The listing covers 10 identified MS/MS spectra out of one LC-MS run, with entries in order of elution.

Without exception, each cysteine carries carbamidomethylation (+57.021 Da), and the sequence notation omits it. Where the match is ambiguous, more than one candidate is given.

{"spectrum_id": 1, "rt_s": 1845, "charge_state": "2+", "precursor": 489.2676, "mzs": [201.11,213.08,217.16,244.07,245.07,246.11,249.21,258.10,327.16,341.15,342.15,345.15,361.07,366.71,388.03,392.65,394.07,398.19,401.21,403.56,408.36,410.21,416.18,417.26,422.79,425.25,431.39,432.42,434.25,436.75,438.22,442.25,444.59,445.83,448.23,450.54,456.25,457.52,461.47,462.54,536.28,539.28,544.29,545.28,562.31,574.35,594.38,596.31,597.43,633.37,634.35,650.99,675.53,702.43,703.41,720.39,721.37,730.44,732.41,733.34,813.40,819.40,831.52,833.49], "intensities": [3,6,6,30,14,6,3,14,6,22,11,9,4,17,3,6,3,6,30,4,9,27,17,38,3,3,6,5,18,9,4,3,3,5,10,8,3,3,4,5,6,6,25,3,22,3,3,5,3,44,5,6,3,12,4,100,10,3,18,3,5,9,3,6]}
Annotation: 448.23 = y4; 562.31 = y5 +N; 633.37 = y6 +A; 720.39 = y7 +S; 833.49 = y8 +L; 417.26 = y8++; 258.10 = b3 +SGL; 345.15 = b4 +S; 416.18 = b5 +A; 831.52 = b9; 544.29 = y5-H2O; 702.43 = y7-H2O; 408.36 = y8-H2O++; 436.75 = y9-H2O++; 327.16 = b4-H2O; 398.19 = b5-H2O; 813.40 = b9-H2O; 634.35 = y6 13C; 721.37 = y7 13C
Top candidate: SGLSANSTIK (confident, 99%)

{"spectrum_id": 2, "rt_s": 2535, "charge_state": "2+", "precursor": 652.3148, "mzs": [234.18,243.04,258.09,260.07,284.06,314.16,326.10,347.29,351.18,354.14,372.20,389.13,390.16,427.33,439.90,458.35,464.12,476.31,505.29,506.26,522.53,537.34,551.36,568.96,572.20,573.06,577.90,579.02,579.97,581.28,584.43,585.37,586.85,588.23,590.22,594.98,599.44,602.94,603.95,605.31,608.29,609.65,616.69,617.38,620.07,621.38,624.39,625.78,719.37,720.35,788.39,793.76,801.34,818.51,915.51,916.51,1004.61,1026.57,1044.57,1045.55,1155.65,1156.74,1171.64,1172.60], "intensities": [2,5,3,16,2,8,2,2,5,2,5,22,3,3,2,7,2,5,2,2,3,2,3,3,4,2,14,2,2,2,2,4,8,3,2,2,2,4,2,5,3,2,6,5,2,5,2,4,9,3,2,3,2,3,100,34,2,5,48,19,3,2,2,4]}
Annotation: 234.18 = y2 +SK; 347.29 = y3 +L; 476.31 = y4 +E; 605.31 = y5 +E; 719.37 = y6 +N; 818.51 = y7 +V; 915.51 = y8 +P; 1044.57 = y9 +E; 1172.60 = y10 +Q; 586.85 = y10++; 260.07 = b2 +MQ; 389.13 = b3 +E; 585.37 = b5 +PV; 588.23 = y5-NH3; 1026.57 = y9-H2O; 1155.65 = y10-NH3; 577.90 = y10-H2O++; 243.04 = b2-NH3; 372.20 = b3-NH3; 390.16 = b3 13C; 720.35 = y6 13C; 916.51 = y8 13C; 1045.55 = y9 13C; 1156.74 = y10-NH3 13C
Top candidate: MQEPVNEELSK (confident, 99%)

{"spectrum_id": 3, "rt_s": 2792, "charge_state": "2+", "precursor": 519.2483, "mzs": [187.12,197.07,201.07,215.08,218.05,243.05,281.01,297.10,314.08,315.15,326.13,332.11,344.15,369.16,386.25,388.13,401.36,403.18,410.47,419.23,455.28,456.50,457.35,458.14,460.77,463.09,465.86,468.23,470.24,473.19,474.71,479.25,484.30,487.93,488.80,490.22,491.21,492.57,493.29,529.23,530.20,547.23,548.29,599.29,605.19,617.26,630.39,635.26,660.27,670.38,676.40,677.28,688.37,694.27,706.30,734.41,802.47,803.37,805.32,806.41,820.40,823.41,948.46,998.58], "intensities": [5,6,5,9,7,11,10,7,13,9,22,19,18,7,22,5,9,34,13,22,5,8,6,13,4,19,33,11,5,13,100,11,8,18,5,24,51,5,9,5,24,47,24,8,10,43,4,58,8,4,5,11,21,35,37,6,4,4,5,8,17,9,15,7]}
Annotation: 218.05 = y2 +QA; 332.11 = y3 +N; 403.18 = y4 +A; 490.22 = y5 +S; 547.23 = y6 +G; 694.27 = y7 +F; 823.41 = y8 +E; 215.08 = b2 +IT; 344.15 = b3 +E; 491.21 = b4 +F; 548.29 = b5 +G; 635.26 = b6 +S; 706.30 = b7 +A; 820.40 = b8 +N; 948.46 = b9 +Q; 201.07 = y2-NH3; 314.08 = y3-H2O; 529.23 = y6-H2O; 676.40 = y7-H2O; 677.28 = y7-NH3; 805.32 = y8-H2O; 197.07 = b2-H2O; 326.13 = b3-H2O; 617.26 = b6-H2O; 688.37 = b7-H2O; 802.47 = b8-H2O; 803.37 = b8-NH3; 187.12 = a2; 473.19 = b4-H2O or y5-NH3; 530.20 = b5-H2O or y6-NH3
Top candidate: ITEFGSANQA (confident, 99%)

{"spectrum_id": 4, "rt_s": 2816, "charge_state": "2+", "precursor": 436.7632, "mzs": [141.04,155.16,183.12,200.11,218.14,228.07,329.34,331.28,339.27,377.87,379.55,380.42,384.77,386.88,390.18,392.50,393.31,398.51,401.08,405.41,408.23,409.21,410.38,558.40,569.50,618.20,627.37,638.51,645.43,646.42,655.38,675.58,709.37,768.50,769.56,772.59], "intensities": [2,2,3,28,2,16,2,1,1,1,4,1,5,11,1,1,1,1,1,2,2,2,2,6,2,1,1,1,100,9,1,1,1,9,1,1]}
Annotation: 558.40 = y5; 645.43 = y6 +S; 379.55 = y7++ +I; 228.07 = b2 +NI; 200.11 = a2 or y2-H2O; 646.42 = y6 13C
Top candidate: NISNIIAK (confident, 98%)

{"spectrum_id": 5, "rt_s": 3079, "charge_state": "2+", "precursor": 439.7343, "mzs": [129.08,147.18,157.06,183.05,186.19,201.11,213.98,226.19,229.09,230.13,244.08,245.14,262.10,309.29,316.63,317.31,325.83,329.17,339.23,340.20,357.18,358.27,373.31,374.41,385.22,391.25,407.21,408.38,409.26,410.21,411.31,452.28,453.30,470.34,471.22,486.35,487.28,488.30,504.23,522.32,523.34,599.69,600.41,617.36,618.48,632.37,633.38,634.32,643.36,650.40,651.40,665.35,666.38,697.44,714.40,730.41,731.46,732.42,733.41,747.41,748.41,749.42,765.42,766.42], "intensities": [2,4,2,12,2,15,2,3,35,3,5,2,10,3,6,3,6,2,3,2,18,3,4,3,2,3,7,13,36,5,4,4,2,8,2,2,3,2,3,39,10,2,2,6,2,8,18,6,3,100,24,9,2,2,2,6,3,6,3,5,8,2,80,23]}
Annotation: 147.18 = y1 +K; 262.10 = y2 +D; 409.26 = y3 +F; 522.32 = y4 +L; 650.40 = y5 +Q; 765.42 = y6 +D; 229.09 = b2 +ID; 357.18 = b3 +Q; 470.34 = b4 +L; 617.36 = b5 +F; 732.42 = b6 +D; 391.25 = y3-H2O; 504.23 = y4-H2O; 632.37 = y5-H2O; 633.38 = y5-NH3; 747.41 = y6-H2O; 748.41 = y6-NH3; 339.23 = b3-H2O; 452.28 = b4-H2O; 600.41 = b5-NH3; 714.40 = b6-H2O; 201.11 = a2; 329.17 = a3; 358.27 = b3 13C; 410.21 = y3 13C; 471.22 = b4 13C; 523.34 = y4 13C; 618.48 = b5 13C; 634.32 = y5-NH3 13C; 651.40 = y5 13C; 733.41 = b6 13C; 749.42 = y6-NH3 13C; 766.42 = y6 13C
Top candidate: IDQLFDK (confident, 99%)

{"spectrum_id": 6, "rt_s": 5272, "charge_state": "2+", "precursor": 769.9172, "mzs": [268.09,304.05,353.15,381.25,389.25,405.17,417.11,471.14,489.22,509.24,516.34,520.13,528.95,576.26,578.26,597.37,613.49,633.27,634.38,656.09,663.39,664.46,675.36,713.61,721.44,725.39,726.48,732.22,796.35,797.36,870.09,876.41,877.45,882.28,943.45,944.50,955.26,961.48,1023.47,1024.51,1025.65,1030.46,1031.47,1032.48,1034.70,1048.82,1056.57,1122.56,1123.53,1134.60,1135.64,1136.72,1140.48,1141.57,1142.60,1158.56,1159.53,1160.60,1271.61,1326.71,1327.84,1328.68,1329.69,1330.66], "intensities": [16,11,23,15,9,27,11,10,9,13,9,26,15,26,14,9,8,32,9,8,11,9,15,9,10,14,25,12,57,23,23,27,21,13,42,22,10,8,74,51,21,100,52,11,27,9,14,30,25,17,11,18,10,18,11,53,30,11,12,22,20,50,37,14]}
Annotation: 489.22 = y4; 576.26 = y5 +S; 675.36 = y6 +V; 876.41 = y8 +NS; 1023.47 = y9 +F; 1122.56 = y10 +V; 1326.71 = y12 +GF; 713.61 = y13++ +V; 417.11 = b4; 516.34 = b5 +V; 663.39 = b6 +F; 389.25 = a4; 1024.51 = y9 13C; 1123.53 = y10 13C; 1327.84 = y12 13C
Top candidate: LVGFVFNSVSNDIK (probable, 90%)

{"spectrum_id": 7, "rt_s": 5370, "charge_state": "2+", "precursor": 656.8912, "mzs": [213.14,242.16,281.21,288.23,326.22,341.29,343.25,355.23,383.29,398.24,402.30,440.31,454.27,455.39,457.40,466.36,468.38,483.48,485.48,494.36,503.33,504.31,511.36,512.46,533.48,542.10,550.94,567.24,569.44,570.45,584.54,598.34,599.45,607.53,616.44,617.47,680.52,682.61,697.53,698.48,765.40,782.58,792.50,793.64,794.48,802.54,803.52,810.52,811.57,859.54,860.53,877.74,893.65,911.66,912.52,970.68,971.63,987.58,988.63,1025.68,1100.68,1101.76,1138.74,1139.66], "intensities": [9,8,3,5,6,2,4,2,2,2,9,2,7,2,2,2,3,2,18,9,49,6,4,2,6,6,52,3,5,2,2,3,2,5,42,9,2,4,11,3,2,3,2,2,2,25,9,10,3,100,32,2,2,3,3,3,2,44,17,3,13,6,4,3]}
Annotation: 288.23 = y2 +IR; 402.30 = y3 +N; 503.33 = y4 +T; 616.44 = y5 +I; 802.54 = y6 +W; 859.54 = y7 +G; 987.58 = y8 +Q; 1100.68 = y9 +I; 550.94 = y9++; 607.53 = y10++ +L; 213.14 = b2 +VL; 326.22 = b3 +I; 454.27 = b4 +Q; 511.36 = b5 +G; 697.53 = b6 +W; 810.52 = b7 +I; 911.66 = b8 +T; 1025.68 = b9 +N; 1138.74 = b10 +I; 485.48 = y8-H2O++; 680.52 = b6-NH3; 792.50 = b7-H2O; 782.58 = a7; 494.36 = b5-NH3 or y8++; 455.39 = b4 13C; 504.31 = y4 13C; 512.46 = b5 13C; 617.47 = y5 13C; 698.48 = b6 13C; 803.52 = y6 13C; 811.57 = b7 13C; 860.53 = y7 13C; 988.63 = y8 13C; 1101.76 = y9 13C; 1139.66 = b10 13C
Top candidate: VLIQGWITNIR (confident, 99%)

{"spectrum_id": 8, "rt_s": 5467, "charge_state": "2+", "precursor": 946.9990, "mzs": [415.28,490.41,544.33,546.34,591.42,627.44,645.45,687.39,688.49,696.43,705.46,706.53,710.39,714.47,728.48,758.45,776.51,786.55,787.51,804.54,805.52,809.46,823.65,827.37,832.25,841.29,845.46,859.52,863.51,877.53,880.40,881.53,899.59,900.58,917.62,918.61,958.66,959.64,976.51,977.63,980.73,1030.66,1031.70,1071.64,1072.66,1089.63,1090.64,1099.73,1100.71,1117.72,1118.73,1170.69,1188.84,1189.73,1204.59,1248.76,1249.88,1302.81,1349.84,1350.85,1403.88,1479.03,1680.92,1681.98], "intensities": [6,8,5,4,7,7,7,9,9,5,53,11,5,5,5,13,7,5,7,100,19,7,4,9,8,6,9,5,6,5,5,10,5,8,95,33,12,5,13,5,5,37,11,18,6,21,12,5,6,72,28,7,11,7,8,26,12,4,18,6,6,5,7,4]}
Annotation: 490.41 = y4; 591.42 = y5 +T; 705.46 = y6 +N; 804.54 = y7 +V; 917.62 = y8 +I; 1030.66 = y9 +L; 1117.72 = y10 +S; 1248.76 = y11 +M; 1349.84 = y12 +T; 1680.92 = y15 +SDE; 415.28 = b4; 544.33 = b5 +E; 645.45 = b6 +T; 776.51 = b7 +M; 863.51 = b8 +S; 976.51 = b9 +L; 1089.63 = b10 +I; 1188.84 = b11 +V; 1302.81 = b12 +N; 1403.88 = b13 +T; 687.39 = y6-H2O; 786.55 = y7-H2O; 787.51 = y7-NH3; 899.59 = y8-H2O; 900.58 = y8-NH3; 1099.73 = y10-H2O; 1100.71 = y10-NH3; 627.44 = b6-H2O; 758.45 = b7-H2O; 845.46 = b8-H2O; 958.66 = b9-H2O; 1071.64 = b10-H2O; 1170.69 = b11-H2O; 706.53 = y6 13C; 805.52 = y7 13C; 918.61 = y8 13C; 959.64 = b9-H2O 13C; 977.63 = b9 13C; 1031.70 = y9 13C; 1072.66 = b10-H2O 13C; 1090.64 = b10 13C; 1118.73 = y10 13C; 1189.73 = b11 13C; 1249.88 = y11 13C; 1350.85 = y12 13C; 1681.98 = y15 13C
Top candidate: VLSDETMSLIVNTTIEK (confident, 99%)

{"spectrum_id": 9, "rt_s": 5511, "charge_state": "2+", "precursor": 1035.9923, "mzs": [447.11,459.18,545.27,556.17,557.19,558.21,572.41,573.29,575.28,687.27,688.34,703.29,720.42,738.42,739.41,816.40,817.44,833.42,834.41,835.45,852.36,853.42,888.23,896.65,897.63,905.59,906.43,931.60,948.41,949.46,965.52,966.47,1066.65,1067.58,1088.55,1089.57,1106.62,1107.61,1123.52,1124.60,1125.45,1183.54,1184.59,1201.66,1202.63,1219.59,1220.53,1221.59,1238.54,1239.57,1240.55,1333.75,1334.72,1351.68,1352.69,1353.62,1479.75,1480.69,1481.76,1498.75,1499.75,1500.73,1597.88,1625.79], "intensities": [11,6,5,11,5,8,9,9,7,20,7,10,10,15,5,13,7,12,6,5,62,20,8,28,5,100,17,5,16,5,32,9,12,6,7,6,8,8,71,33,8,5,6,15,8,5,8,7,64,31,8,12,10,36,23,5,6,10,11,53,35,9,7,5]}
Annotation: 447.11 = y4; 575.28 = y5 +Q; 738.42 = y6 +Y; 852.36 = y7 +N; 965.52 = y8 +I; 1066.65 = y9 +T; 1123.52 = y10 +G; 1238.54 = y11 +D; 1351.68 = y12 +L; 1498.75 = y13 +F; 1597.88 = y14 +V; 905.59 = y16++ +PD; 573.29 = b5; 720.42 = b6 +F; 833.42 = b7 +L; 948.41 = b8 +D; 1106.62 = b10 +GT; 1219.59 = b11 +I; 1333.75 = b12 +N; 558.21 = y5-NH3; 1220.53 = y11-H2O; 1480.69 = y13-H2O; 1481.76 = y13-NH3; 896.65 = y16-H2O++; 556.17 = b5-NH3; 703.29 = b6-NH3; 816.40 = b7-NH3; 1088.55 = b10-H2O; 1201.66 = b11-H2O; 1479.75 = b13-NH3; 545.27 = a5; 739.41 = y6 13C; 817.44 = b7-NH3 13C; 853.42 = y7 13C; 949.46 = b8 13C; 966.47 = y8 13C; 1067.58 = y9 13C; 1124.60 = y10 13C; 1239.57 = y11 13C; 1334.72 = b12 13C; 1352.69 = y12 13C; 1499.75 = y13 13C
Top candidate: FNPDVFLDGTINYQDQGK (confident, 99%)

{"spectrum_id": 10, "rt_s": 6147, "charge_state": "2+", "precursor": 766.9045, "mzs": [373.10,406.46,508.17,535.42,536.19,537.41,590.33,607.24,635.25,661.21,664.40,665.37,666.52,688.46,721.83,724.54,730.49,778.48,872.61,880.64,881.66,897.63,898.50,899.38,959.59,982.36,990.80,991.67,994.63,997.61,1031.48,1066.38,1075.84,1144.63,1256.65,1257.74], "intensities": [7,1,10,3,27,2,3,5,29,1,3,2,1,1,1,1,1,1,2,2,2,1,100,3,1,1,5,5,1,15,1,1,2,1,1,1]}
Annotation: 898.50 = y8; 997.61 = y9 +V; 373.10 = b3 +[Gln->pyro-Glu]-QFN; 536.19 = b4 +Y; 635.25 = b5 +V; 1031.48 = b9; 508.17 = a4; 607.24 = a5; 899.38 = y8 13C
Top candidate: [Gln->pyro-Glu]-QFNYVPAEVLIEK (confident, 99%)

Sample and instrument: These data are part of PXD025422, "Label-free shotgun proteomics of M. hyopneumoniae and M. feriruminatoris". Species listed for the study: Mesomycoplasma hyopneumoniae 232 and Mycoplasma feriruminatoris. Whole-proteome label-free shotgun comparison of a slow-growing mycoplasma (M. hyopneumoniae) and a fast-growing one (M. feriruminatoris) to study proteome features linked to growth rate. Cells of each species were grown in their own medium, lysed with urea or SDS buffer, with two biological replicates per condition and species. Experimental condition: strain: 232; material: cells; medium: Hayflick medium without glucose with 0.5% sodium pyruvate; time: 48 h growth. Protein digestion was performed with trypsin. The mass spectrometer used was LTQ Orbitrap Velos, with CID as the fragmentation method. Fragments were measured at unit resolution, so match them within 0.5 m/z.